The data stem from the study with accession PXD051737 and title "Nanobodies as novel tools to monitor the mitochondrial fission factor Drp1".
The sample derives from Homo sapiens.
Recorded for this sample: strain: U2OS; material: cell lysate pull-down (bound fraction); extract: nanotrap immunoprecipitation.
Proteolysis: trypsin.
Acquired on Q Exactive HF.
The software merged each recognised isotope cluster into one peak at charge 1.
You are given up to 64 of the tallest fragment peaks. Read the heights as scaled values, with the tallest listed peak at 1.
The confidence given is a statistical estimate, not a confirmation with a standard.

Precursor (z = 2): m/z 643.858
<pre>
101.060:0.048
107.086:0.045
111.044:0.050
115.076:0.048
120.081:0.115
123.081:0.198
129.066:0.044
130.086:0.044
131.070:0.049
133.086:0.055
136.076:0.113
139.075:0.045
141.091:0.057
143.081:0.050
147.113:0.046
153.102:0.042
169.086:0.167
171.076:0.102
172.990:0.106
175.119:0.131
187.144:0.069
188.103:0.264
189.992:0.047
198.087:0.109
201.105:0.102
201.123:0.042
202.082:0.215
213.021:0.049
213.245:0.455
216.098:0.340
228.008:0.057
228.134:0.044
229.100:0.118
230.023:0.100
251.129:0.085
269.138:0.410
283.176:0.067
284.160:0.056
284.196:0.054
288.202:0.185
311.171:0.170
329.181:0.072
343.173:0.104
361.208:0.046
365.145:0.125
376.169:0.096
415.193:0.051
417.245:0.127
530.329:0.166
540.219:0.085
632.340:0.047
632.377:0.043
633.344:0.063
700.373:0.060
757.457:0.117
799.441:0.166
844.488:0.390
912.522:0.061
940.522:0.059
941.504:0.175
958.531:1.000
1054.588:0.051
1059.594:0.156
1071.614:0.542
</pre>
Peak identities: {"175.119": "y1 +R", "288.202": "y2 +I", "417.245": "y3 +E", "530.329": "y4 +L", "757.457": "y6 +NL", "844.488": "y7 +S", "958.531": "y8 +N", "1071.614": "y9 +L", "216.098": "b2 +NT", "329.181": "b3 +L", "940.522": "y8-H2O", "941.504": "y8-NH3", "1054.588": "y9-NH3", "198.087": "b2-H2O", "311.171": "b3-H2O", "188.103": "a2", "202.082": "int NS", "228.134": "int LN"}
Putative IDs: {"NTLNSNLLEIR": "secure"}
Mods: none
Elemental formula: C54H95N17O19
Calculated mass: 1285.6990 Da
Matched intensity: 49%
Cleavages seen: 8 of 10
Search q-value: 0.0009
Organism: Homo sapiens
Neutral mass: 1285.701 Da
Termini: one end was not made by the enzyme